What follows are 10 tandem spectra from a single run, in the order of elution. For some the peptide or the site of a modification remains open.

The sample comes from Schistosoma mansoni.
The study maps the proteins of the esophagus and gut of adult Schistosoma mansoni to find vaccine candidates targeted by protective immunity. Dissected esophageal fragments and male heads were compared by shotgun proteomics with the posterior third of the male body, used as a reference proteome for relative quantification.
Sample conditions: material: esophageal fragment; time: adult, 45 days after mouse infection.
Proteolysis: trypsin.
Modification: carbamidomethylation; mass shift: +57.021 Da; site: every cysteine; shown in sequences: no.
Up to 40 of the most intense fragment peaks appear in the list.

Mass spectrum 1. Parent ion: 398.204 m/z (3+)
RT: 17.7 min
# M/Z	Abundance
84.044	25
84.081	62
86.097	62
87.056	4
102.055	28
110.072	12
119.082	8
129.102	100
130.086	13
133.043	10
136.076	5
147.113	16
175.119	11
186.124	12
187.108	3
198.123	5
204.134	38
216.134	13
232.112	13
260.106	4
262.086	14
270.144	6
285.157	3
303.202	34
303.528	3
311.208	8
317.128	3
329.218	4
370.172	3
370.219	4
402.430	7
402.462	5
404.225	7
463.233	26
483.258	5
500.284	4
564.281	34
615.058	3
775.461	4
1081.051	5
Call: SKINGETCVGK
P(correct): 99%
Calculated mass: 1191.5918 Da; Backbone bonds with an ion: 8 of 10
Annotated peaks: 147.11 -> y1; 204.13 -> y2; 303.20 -> y3; 463.23 -> y4; 564.28 -> y5; 216.13 -> b2; 329.22 -> b3; 500.28 -> b5; 129.10 -> y1-18; 130.09 -> y1-17; 186.12 -> y2-18; 187.11 -> y2-17; 198.12 -> b2-18; 311.21 -> b3-18; 483.26 -> b5-17; 232.11 -> internal CV-28; 260.11 -> internal CV; 262.09 -> internal TC; 285.16 -> internal ING; 317.13 -> internal CVG; 84.04 -> immonium E-18; 84.08 -> immonium K-17; 86.10 -> immonium L/I; 87.06 -> immonium N; 102.06 -> immonium E; 133.04 -> immonium C(cam)

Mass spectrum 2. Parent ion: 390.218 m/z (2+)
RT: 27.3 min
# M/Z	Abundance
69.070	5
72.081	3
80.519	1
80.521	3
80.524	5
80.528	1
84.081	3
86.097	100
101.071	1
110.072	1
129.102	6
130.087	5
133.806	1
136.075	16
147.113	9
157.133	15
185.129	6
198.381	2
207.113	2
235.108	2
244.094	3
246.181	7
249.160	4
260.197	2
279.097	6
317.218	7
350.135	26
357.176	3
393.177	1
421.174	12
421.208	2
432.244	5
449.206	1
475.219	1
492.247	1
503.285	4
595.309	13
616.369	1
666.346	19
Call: IAYDAVK
P(correct): 99%
Calculated mass: 778.4225 Da; Backbone bonds with an ion: 6 of 6
Annotated peaks: 147.11 -> y1; 246.18 -> y2; 317.22 -> y3; 432.24 -> y4; 595.31 -> y5; 666.35 -> y6; 185.13 -> b2; 129.10 -> y1-18; 130.09 -> y1-17; 157.13 -> a2; 207.11 -> internal AY-28; 235.11 -> internal AY; 279.10 -> internal YD; 350.14 -> internal AYD; 421.17 -> internal AYDA; 449.21 -> internal YDAV; 72.08 -> immonium V; 84.08 -> immonium K-17; 86.10 -> immonium L/I; 136.08 -> immonium Y

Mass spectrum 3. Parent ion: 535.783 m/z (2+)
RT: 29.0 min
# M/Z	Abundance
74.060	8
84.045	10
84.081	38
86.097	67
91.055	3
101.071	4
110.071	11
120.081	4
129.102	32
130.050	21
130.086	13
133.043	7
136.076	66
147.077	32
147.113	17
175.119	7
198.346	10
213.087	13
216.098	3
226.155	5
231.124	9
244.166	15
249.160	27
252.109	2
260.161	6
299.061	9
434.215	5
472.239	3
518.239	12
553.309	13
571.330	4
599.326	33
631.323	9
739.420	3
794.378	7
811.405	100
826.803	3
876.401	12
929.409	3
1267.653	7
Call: RAGLSNPDIQ
P(correct): 90%
Calculated mass: 1069.5516 Da; Backbone bonds with an ion: 3 of 9
Annotated peaks: 147.08 -> y1; 260.16 -> y2; 472.24 -> y4; 599.33 -> b6; 811.41 -> b8; 130.05 -> y1-17; 794.38 -> b8-17; 571.33 -> a6; 213.09 -> internal PD; 84.05 -> immonium Q-17; 86.10 -> immonium L/I; 101.07 -> immonium Q

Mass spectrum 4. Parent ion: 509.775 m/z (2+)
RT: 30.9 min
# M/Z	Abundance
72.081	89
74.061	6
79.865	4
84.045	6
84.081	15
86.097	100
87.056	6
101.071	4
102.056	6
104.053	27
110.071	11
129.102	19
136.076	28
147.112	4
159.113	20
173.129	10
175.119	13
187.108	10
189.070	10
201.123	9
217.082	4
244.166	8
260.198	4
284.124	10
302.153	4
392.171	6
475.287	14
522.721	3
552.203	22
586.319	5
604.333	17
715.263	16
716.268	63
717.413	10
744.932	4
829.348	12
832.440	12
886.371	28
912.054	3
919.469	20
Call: VSDIESQIK
P(correct): 99%
Calculated mass: 1017.5342 Da; Backbone bonds with an ion: 7 of 8
Annotated peaks: 147.11 -> y1; 260.20 -> y2; 475.29 -> y4; 604.33 -> y5; 717.41 -> y6; 832.44 -> y7; 919.47 -> y8; 187.11 -> b2; 129.10 -> y1-18; 586.32 -> y5-18; 284.12 -> b3-18; 159.11 -> a2; 217.08 -> internal ES; 72.08 -> immonium V; 84.05 -> immonium E-18; 84.08 -> immonium K-17; 86.10 -> immonium L/I; 101.07 -> immonium Q; 102.06 -> immonium E
Probable co-eluting peptide: MGIYCGCR/2 at m/z 508.71, with 175.12 -> y1; 189.07 -> b2; 302.15 -> b3; 392.17 -> y3; 552.20 -> y4; 715.26 -> y5

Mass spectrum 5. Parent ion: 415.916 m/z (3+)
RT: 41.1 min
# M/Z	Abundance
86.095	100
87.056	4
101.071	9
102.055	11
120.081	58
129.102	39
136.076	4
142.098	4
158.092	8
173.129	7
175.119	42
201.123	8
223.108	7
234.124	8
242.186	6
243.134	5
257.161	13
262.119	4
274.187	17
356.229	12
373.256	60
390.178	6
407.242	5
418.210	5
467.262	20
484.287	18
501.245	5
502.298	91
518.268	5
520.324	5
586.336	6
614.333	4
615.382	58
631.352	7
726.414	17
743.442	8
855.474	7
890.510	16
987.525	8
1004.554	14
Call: IKNFQLEVVR
P(correct): 99%
Calculated mass: 1244.7241 Da; Backbone bonds with an ion: 8 of 9
Annotated peaks: 175.12 -> y1; 274.19 -> y2; 373.26 -> y3; 502.30 -> y4; 615.38 -> y5; 743.44 -> y6; 890.51 -> y7; 1004.55 -> y8; 242.19 -> b2; 356.23 -> b3; 631.35 -> b5; 158.09 -> y1-17; 257.16 -> y2-17; 484.29 -> y4-18; 726.41 -> y6-17; 987.53 -> y8-17; 614.33 -> b5-17; 855.47 -> b7-18; 234.12 -> internal NF-28; 243.13 -> internal LE; 262.12 -> internal NF; 390.18 -> internal NFQ; 518.27 -> internal KNFQ; 86.10 -> immonium L/I; 87.06 -> immonium N; 101.07 -> immonium Q; 102.06 -> immonium E; 120.08 -> immonium F

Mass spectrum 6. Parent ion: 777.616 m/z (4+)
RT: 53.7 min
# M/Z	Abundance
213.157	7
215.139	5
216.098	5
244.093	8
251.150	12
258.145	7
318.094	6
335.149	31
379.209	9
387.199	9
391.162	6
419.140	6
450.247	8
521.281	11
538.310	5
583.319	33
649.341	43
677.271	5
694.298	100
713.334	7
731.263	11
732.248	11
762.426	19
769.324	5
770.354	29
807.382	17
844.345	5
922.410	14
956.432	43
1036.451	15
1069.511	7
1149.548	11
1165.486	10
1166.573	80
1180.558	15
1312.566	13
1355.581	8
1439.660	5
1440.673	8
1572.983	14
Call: LHQAAQITSDDITNCSWPIWGGSHNGNK
P(correct): 90%
Calculated mass: 3106.4315 Da; Backbone bonds with an ion: 12 of 27
Annotated peaks: 713.33 -> y7; 770.35 -> y8; 956.43 -> y9; 1069.51 -> y10; 1166.57 -> y11; 251.15 -> b2; 379.21 -> b3; 450.25 -> b4; 521.28 -> b5; 649.34 -> b6; 762.43 -> b7; 1180.56 -> b11; 1149.55 -> y11-17; 215.14 -> internal IT; 216.10 -> internal TN; 318.09 -> internal SDD; 419.14 -> internal TSDD

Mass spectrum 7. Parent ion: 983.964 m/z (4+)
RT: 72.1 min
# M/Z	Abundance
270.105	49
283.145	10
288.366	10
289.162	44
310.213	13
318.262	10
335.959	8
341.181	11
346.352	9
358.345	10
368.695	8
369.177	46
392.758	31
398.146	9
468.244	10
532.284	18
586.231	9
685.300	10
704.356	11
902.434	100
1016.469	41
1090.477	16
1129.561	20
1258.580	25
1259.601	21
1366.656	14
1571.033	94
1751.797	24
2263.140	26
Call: FIYANNSIDYGM(ox)PIVPGDVVGCYLEINPSADKDNR
P(correct): 60%
Annotated peaks: 289.16 -> y2; 532.28 -> y4; 902.43 -> y8; 1016.47 -> y9; 1129.56 -> y10; 1751.80 -> y15; 1366.66 -> y25^2; 1258.58 -> b11; 310.21 -> internal PIV; 369.18 -> internal VPGD; 468.24 -> internal PGDVV

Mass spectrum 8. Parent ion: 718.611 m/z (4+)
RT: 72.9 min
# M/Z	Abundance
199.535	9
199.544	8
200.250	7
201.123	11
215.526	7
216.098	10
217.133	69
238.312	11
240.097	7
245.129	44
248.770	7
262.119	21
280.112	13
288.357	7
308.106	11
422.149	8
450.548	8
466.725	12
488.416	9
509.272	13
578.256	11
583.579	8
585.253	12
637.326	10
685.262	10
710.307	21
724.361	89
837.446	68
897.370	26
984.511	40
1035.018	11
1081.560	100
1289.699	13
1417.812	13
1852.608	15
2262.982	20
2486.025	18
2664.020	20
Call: HSLENEKLFCFNLSAPFLSQFNTK
P(correct): 90%
Calculated mass: 2870.4062 Da; Backbone bonds with an ion: 7 of 23
Annotated peaks: 509.27 -> y4; 637.33 -> y5; 724.36 -> y6; 837.45 -> y7; 984.51 -> y8; 1081.56 -> y9; 710.31 -> b6; 201.12 -> internal SL; 216.10 -> internal SQ; 217.13 -> internal PF-28; 245.13 -> internal PF; 262.12 -> internal FN; 280.11 -> internal FC-28; 308.11 -> internal FC; 422.15 -> internal CFN

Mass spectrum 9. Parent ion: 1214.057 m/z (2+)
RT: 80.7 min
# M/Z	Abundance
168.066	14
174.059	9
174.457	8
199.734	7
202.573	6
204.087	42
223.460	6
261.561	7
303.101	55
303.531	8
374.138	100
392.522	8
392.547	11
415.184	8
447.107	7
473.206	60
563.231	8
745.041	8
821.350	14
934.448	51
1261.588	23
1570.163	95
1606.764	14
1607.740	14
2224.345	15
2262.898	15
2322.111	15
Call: (ac)-MEAVANYPFTPTEPDELGFEK
P(correct): 90%
Calculated mass: 2426.0988 Da; Backbone bonds with an ion: 7 of 20
Annotated peaks: 934.45 -> y8; 1261.59 -> y11; 1606.76 -> y14; 174.06 -> b1; 303.10 -> b2; 374.14 -> b3; 473.21 -> b4; 821.35 -> b7; 415.18 -> internal DELG

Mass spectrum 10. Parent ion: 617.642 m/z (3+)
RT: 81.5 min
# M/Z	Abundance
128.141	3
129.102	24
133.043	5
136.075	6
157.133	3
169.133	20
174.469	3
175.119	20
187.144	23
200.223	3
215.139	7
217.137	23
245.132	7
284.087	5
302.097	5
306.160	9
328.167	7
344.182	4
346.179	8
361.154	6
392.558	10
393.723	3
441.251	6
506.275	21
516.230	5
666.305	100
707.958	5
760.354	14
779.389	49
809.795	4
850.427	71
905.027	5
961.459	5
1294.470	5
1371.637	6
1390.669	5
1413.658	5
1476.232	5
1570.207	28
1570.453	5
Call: IMTIEGDLQAICSIMR
P(correct): 99%
Calculated mass: 1849.9100 Da; Backbone bonds with an ion: 9 of 15
Annotated peaks: 175.12 -> y1; 306.16 -> y2; 506.28 -> y4; 666.31 -> y5; 779.39 -> y6; 850.43 -> y7; 245.13 -> b2; 346.18 -> b3; 760.35 -> b7; 961.46 -> y8-17; 328.17 -> b3-18; 441.25 -> b4-18; 217.14 -> a2; 187.14 -> internal TI-28; 215.14 -> internal TI; 284.09 -> internal EGD-18; 302.10 -> internal EGD; 344.18 -> internal TIE; 361.15 -> internal ICS; 133.04 -> immonium C(cam)